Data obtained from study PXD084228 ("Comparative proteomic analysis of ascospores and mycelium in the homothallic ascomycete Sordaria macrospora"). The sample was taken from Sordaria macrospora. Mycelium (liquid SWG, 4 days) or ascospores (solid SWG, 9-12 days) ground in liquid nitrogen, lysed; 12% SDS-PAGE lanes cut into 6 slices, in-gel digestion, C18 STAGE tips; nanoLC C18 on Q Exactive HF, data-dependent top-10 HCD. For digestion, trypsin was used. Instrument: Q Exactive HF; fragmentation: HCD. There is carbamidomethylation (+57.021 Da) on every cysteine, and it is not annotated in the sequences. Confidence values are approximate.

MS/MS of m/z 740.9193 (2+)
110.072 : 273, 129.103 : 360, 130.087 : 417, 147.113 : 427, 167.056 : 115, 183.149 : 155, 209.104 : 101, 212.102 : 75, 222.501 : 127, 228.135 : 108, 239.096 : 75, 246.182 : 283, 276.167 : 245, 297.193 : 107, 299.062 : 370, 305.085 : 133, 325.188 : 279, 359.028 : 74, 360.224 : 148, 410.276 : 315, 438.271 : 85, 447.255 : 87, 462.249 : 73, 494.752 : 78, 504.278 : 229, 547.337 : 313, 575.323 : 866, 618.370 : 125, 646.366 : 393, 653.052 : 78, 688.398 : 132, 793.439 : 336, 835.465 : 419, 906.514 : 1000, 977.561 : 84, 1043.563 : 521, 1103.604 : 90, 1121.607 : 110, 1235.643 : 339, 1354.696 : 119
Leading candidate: LGGPIHAFIAGSNVK
Reliability: 99%
Chemical formula: C68H109N19O18
Calculated monoisotopic mass: 1479.8198 Da
Cleavages seen: 12 of 14
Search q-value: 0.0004
Protein: Probable electron transfer flavoprotein subunit alpha (SMACR_01843, A0A8S9A3W1)
Residues: 62-76
Taxon: Sordaria macrospora
Fragment ions:
110.07 → imm H
129.10 → y1-H2O
130.09 → y1-NH3
147.11 → y1
209.10 → int(HA)
212.10 → int(GGP)
228.14 → b3
246.18 → y2
297.19 → a4
325.19 → b4
360.22 → y3
410.28 → a5
438.27 → b5
447.26 → y4
504.28 → y5
547.34 → a6
575.32 → b6
618.37 → a7
646.37 → b7
688.40 → y7
793.44 → b8
835.47 → y8
906.51 → b9
977.56 → b10
1043.56 → y10
1103.60 → b12-H2O
1121.61 → b12
1235.64 → b13